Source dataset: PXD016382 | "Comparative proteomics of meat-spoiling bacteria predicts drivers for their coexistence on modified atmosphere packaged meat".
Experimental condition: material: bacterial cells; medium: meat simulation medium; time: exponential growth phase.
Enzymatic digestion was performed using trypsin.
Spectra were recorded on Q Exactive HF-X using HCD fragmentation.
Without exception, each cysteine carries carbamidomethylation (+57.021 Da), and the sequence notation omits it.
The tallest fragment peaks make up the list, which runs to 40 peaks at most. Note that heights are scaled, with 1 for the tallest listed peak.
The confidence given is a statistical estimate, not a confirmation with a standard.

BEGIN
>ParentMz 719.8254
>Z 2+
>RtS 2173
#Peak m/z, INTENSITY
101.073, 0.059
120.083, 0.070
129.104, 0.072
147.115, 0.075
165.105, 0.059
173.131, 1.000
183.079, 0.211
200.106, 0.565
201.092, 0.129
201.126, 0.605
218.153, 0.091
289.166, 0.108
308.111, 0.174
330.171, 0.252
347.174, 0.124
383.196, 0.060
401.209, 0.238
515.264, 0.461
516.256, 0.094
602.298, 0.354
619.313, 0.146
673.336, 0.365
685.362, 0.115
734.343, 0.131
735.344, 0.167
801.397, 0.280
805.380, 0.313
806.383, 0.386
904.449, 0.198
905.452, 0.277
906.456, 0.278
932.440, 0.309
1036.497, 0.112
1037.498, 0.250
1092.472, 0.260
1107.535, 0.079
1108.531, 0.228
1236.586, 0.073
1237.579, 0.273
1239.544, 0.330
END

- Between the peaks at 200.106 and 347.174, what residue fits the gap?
  The separation is 147.068, consistent with phenylalanine (F) at residue mass 147.068.

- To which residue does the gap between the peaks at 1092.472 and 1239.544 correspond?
  The difference is 147.072, which corresponds to phenylalanine (F), residue mass 147.068.

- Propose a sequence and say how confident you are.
  AQFCMQASPENR [very strong, 99%]

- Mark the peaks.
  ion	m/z
Imm-Q	101.073
Imm-F	120.083
b2-NH3	183.079
b2	200.106
y2	289.166
b3	347.174
y4	515.264
y5	602.298
y6	673.336
y7	801.397
y8	932.440
y9	1092.472
y10	1239.544
Probable co-eluting peptide: TVEAMVADGNTEAK (2+, m/z 718.35): y1 147.115, b2 201.126, y2 218.153, b3 330.171, b4 401.209, y6 619.313, y7 734.343, y8 805.380, y9 904.449